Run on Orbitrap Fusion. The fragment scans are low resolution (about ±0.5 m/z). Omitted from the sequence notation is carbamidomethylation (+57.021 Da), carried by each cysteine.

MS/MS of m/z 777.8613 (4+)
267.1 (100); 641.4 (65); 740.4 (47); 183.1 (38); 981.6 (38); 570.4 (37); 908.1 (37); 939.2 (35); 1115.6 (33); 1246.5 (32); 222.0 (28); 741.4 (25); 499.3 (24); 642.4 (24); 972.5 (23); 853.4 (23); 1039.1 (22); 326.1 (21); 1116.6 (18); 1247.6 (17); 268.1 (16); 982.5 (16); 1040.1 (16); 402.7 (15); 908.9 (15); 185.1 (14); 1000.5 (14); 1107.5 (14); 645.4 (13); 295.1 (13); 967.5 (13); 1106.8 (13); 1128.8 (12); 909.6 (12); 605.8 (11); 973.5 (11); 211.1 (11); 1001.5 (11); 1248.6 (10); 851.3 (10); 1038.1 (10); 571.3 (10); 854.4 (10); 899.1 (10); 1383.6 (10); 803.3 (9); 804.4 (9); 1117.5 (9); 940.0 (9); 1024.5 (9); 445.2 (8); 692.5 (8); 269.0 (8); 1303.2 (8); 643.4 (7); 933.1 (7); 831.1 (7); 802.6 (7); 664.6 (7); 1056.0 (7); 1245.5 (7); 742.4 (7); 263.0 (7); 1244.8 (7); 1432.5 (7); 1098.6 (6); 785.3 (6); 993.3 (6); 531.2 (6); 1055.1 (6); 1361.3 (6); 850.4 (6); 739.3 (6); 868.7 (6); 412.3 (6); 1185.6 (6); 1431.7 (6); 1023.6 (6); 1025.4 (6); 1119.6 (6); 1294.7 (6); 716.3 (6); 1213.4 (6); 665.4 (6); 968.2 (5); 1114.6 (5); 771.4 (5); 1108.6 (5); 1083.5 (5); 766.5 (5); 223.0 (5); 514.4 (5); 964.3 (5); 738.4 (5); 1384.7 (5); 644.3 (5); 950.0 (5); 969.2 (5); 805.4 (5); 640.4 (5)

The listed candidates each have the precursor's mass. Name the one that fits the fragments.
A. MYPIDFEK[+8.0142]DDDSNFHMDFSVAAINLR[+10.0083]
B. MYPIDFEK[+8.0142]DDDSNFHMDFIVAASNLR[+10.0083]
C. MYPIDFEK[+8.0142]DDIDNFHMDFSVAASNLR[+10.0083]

The answer is B. The counts of b and y ions that match are 22 for A, 24 for B and 16 for C.

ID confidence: 99%
Matched peaks: 185.1 (y1); 267.1 (a2); 295.1 (b2); 412.3 (y3); 499.3 (y4); 570.4 (y5); 571.3 (y5 13C); 641.4 (y6); 642.4 (y6 13C); 692.5 (y12^2+); 739.3 (a6); 740.4 (y7); 741.4 (y7 13C); 853.4 (y8); 854.4 (y8 13C); 939.2 (y24^3+); 972.5 (y17-H2O^2+); 981.6 (y17^2+); 1000.5 (y9); 1001.5 (y9 13C); 1039.1 (y18^2+); 1055.1 (b17^2+); 1115.6 (y10); 1116.6 (y10 13C); 1128.8 (b18^2+); 1246.5 (y11); 1247.6 (y11 13C); 1383.6 (y12); 1384.7 (y12 13C)